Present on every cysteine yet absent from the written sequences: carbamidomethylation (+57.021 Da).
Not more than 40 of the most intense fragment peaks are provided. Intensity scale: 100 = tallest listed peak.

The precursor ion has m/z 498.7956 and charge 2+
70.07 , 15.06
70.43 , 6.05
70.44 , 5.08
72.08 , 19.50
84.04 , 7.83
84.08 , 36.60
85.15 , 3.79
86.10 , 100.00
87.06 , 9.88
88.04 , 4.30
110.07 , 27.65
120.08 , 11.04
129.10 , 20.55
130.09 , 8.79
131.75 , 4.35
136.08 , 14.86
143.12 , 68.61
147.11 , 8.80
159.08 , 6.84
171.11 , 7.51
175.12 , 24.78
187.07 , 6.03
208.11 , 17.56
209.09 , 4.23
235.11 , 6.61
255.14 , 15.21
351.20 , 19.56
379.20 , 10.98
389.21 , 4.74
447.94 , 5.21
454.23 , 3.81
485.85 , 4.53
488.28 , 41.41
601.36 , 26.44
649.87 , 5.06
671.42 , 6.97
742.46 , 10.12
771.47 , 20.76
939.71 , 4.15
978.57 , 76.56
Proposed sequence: QPGLIVVDR - almost certain, 99%
Precursor mass error: +0.3 ppm; Matched intensity: 55%; Bond coverage: 5 of 8; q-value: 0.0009; Protein: alpha-L-fucosidase (BKM63_11305, A0A1J7C937); Residues: 290-298; Taxon: Flavobacterium johnsoniae
Identified fragments: 175.12 y1, 389.21 y3, 488.28 y4, 601.36 y5, 771.47 y7, 208.11 b2-H2O, 209.09 b2-NH3, 379.20 b4-NH3, 255.14 a3, 143.12 internal-GL-CO, 171.11 internal-GL, 70.07 imm. P, 72.08 imm. V, 84.04 imm. Q-NH3, 86.10 imm. L/I, 88.04 imm. D

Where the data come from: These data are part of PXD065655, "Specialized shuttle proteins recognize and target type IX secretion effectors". Sample source (organism): Flavobacterium johnsoniae. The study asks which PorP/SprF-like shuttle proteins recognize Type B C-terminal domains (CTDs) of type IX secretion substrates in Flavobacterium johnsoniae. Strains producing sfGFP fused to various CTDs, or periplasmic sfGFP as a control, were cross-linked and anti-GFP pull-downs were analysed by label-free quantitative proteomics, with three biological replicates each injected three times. Experimental condition: strain: CJ1827 (streptomycin-resistant derivative of ATCC 17061); material: cell lysate; medium: Casitone Yeast Extract (CYE); extract: anti-GFP co-immunoprecipitation after DSSO cross-linking. Proteins were digested with trypsin. Run on Q Exactive Plus. Charge deconvolution was applied to those fragments whose charge was readable.